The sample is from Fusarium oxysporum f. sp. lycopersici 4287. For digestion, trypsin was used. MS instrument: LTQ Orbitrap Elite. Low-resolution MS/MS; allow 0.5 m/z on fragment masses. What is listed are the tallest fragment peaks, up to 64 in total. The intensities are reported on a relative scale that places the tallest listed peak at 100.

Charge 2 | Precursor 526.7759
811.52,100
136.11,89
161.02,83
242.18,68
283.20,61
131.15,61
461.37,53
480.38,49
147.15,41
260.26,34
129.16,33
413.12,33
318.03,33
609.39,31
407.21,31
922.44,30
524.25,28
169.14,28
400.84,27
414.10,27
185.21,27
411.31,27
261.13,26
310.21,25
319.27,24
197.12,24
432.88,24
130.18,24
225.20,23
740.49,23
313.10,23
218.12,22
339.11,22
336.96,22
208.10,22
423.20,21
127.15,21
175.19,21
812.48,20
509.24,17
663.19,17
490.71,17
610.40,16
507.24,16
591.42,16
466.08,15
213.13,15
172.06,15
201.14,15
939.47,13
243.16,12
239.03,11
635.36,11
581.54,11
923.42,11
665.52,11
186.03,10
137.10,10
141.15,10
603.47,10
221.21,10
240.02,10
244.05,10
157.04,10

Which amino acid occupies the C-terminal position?
The residue is lysine (K).

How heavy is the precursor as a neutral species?
By the relation M = (m/z − 1.00728) × 2, M is 1051.537 Da.

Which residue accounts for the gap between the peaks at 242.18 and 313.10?
Gap of 70.92 observed, consistent with residue mass 71.04 for alanine (A).

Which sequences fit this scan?
IQAMEGYLK (prob. 0.99)

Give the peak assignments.
811.52 y7
136.11 imm Y
242.18 b2
480.38 y4
147.15 y1
260.26 y2
129.16 y1-H2O
609.39 y5
225.20 b2-NH3
740.49 y6
313.10 b3
423.20 y3
812.48 y7 iso1
610.40 y5 iso1
939.47 y8

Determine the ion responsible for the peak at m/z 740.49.
m/z 740.49 is labelled y6, which refers to the last 6 residues (MEGYLK), charge 1+.